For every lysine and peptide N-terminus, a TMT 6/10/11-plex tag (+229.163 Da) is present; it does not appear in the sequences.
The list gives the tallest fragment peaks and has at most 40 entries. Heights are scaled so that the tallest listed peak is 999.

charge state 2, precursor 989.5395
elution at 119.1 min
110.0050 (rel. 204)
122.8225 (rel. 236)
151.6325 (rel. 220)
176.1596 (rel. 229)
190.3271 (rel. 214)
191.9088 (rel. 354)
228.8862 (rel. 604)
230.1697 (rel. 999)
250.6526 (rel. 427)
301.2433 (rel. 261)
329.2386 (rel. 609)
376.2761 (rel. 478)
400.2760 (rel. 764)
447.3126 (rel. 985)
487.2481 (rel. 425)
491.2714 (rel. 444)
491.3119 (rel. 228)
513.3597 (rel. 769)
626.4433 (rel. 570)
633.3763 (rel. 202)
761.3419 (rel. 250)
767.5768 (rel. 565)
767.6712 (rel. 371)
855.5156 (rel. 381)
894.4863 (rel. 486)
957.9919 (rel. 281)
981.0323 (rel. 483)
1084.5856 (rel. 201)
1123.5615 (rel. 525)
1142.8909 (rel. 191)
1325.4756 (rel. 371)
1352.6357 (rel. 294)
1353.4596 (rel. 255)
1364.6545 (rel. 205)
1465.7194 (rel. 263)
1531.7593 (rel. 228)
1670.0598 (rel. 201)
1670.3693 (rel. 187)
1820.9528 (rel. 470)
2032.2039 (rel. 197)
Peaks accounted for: [(376.2761, "y1"), (447.3126, "y2"), (894.4863, "y6"), (1123.5615, "y9"), (1352.6357, "y12"), (1465.7194, "y13"), (329.2386, "b1"), (400.2760, "b2"), (513.3597, "b3"), (626.4433, "b4"), (855.5156, "b7"), (1084.5856, "b10"), (1531.7593, "b14"), (301.2433, "a1"), (981.0323, "prec-NH3++"), (230.1697, "cleaved tag")]
Proposed peptide: VAILGGDGGDAFNDAK (99%)
Calculated monoisotopic mass: 1977.0573 Da | Precursor error: +3.6 ppm | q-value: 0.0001

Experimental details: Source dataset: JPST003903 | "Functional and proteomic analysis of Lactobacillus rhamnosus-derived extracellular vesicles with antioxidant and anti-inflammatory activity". The sample is from Lacticaseibacillus rhamnosus. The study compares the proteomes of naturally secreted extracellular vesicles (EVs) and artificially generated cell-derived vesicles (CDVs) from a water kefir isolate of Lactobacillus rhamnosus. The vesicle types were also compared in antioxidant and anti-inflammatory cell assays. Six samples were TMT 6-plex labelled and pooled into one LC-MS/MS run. Sample conditions: strain: BS-Pro-8 (KCTC 15876BP); material: bacterial vesicles (extracellular vesicles and cell-derived vesicles, pooled); method: TMT 6-plex, nano-LC C18, Orbitrap Exploris 480; tmt channels: extracellular vesicles and cell-derived vesicles. The peptides come from proteins digested with trypsin. Tandem mass spectra were obtained by HCD.